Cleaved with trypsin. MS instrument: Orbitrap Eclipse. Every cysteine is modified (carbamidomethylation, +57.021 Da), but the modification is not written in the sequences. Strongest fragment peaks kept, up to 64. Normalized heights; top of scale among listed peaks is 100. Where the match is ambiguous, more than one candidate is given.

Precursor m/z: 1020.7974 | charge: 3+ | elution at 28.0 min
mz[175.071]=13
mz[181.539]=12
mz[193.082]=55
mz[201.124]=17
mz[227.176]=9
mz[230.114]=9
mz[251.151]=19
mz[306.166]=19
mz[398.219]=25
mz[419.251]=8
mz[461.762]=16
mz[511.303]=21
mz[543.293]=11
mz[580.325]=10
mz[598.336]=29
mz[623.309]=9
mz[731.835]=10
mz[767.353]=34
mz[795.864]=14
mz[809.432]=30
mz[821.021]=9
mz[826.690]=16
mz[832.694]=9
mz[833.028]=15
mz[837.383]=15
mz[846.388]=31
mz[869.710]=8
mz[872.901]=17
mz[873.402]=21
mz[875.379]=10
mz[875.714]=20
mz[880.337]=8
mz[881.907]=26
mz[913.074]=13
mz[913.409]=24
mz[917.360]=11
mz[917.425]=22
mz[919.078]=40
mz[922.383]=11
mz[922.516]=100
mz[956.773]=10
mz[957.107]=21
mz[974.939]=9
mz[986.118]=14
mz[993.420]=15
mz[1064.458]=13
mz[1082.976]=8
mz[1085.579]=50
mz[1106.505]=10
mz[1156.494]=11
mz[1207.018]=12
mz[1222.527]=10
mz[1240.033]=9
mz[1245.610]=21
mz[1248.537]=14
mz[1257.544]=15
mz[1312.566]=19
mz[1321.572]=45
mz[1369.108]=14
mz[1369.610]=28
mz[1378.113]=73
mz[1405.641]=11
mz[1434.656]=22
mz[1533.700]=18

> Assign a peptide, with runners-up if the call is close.
IHFISPNIYCCGAGTAADTDM(+15.99)TTQLISS
Match probability: 0.99

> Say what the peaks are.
[(922.516, "b8"), (1378.113, "b25^2"), (193.082, "y2"), (1085.579, "b9"), (1321.572, "b24^2"), (767.353, "b13^2"), (846.388, "b15^2"), (809.432, "b7"), (598.336, "b5"), (1369.610, "y13"), (881.907, "b16^2"), (398.219, "b3"), (917.425, "b17^2"), (1434.656, "b26^2"), (873.402, "b16-18^2 M+1"), (511.303, "b4"), (1245.610, "b10"), (251.151, "b2"), (1312.566, "b24-18^2"), (306.166, "y3"), (1533.700, "b13"), (872.901, "b16-18^2"), (201.124, "int. IS"), (461.762, "b8^2"), (837.383, "b15-18^2"), (1257.544, "b23^2"), (1248.537, "b23-18^2"), (795.864, "b14^2"), (1369.108, "b25-18^2"), (175.071, "y2-18"), (1207.018, "b22^2"), (1156.494, "b21^2"), (543.293, "b9^2"), (1405.641, "b11"), (580.325, "b5-18"), (731.835, "b12^2"), (974.939, "b18^2"), (227.176, "int. LI"), (623.309, "b10^2"), (230.114, "int. TQ"), (419.251, "y4"), (1082.976, "b20^2")]

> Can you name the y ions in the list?
y2, y3, y4 and y13.

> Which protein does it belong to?
Proteasome subunit beta type-7 (PSMB7, Q99436), residues 77 to 104.

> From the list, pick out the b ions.
b2, b3, b4, b5, b7, b8, b9, b10, b11, b12, b13, b14, b15, b16, b17, b18, b20, b21, b22, b23, b24, b25 and b26.